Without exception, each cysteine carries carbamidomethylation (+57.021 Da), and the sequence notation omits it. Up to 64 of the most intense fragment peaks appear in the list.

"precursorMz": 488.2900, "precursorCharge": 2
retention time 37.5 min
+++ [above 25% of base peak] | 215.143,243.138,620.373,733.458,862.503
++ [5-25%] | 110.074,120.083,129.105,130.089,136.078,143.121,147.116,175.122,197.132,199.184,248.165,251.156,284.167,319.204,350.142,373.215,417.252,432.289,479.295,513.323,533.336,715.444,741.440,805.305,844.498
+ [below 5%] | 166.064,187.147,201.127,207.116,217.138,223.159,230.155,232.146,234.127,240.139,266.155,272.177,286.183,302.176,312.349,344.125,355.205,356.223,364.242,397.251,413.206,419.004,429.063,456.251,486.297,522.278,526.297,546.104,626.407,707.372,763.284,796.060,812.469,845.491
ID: IELSTLATK, very high, 99%
Error: +0.7 ppm
Bonds covered: 8 of 8
Protein: Double C2-like domain-containing protein alpha (DOC2A, Q14183)
Position in protein: 326-334
Species: Homo sapiens
Measured neutral mass: 974.565 Da
Residues whose order the peaks leave open: none
Peak labels: 129.105 [y_1-H2O]; 130.089 [y_1-NH3]; 147.116 [y_1]; 201.127 [internal LS]; 215.143 [a_2]; 230.155 [y_2-H2O]; 243.138 [b_2]; 248.165 [y_2]; 286.183 [internal TLA]; 302.176 [y_3-NH3]; 319.204 [y_3]; 356.223 [b_3]; 373.215 [internal STLA]; 432.289 [y_4]; 479.295 [precursor-H2O++]; 526.297 [b_5-H2O]; 533.336 [y_5]; 620.373 [y_6]; 715.444 [y_7-H2O]; 733.458 [y_7]; 844.498 [y_8-H2O]; 862.503 [y_8]

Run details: The sample derives from Homo sapiens. Fragmentation by HCD.